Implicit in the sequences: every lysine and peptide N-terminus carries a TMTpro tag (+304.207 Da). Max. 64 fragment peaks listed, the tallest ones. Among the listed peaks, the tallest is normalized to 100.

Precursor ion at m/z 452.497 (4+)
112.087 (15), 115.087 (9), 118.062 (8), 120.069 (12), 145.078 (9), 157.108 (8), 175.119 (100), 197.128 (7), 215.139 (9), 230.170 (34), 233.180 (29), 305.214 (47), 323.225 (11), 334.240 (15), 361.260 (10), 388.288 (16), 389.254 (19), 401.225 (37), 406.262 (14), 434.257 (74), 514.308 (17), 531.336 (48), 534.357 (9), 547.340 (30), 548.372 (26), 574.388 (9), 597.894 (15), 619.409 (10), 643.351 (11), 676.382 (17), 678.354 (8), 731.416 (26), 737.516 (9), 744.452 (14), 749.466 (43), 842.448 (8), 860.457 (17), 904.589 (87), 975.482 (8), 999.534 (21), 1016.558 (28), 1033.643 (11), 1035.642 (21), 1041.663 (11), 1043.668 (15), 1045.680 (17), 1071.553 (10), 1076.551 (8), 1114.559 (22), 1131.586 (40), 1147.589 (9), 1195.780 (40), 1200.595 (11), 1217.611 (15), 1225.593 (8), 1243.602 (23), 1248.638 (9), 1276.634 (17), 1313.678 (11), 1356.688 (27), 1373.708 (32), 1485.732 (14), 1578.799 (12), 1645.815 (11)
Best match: ELEDREAELSRR
Reliability: 99%
Formula: C68[13C]7H128N22[15N]2O27
Theoretical neutral mass: 1805.9556 Da
Intensity explained: 53%
Bonds covered: 9 of 11
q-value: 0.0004
Neutral mass: 1805.959 Da
Residues whose order the peaks leave open: L9-R11
Fragment annotation: 175.12 = y1, 531.34 = y4, 731.42 = y6, 860.46 = y7, 1016.56 = y8, 1131.59 = y9, 1373.71 = y11, 434.26 = b1, 547.34 = b2, 676.38 = b3, 1076.55 = b6, 1147.59 = b7, 1276.63 = b8, 157.11 = y1-H2O, 401.23 = y3-NH3, 514.31 = y4-NH3, 643.35 = y5-NH3, 842.45 = y7-H2O, 999.53 = y8-NH3, 1114.56 = y9-NH3, 1243.60 = y10-NH3, 1356.69 = y11-NH3, 678.35 = y11-H2O++, 406.26 = a1, 1248.64 = a8, 112.09 = imm. R-NH3, 305.21 = intact tag

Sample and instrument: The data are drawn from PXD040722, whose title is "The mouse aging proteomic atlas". Sampled organism(s): Mus musculus. Experimental condition: strain: C57BL/6J; genotype: wild type; mixed in run: ages 6, 15, 24 and 30 months. The peptides result from digestion with trypsin. Spectrometer: Orbitrap Fusion Lumos.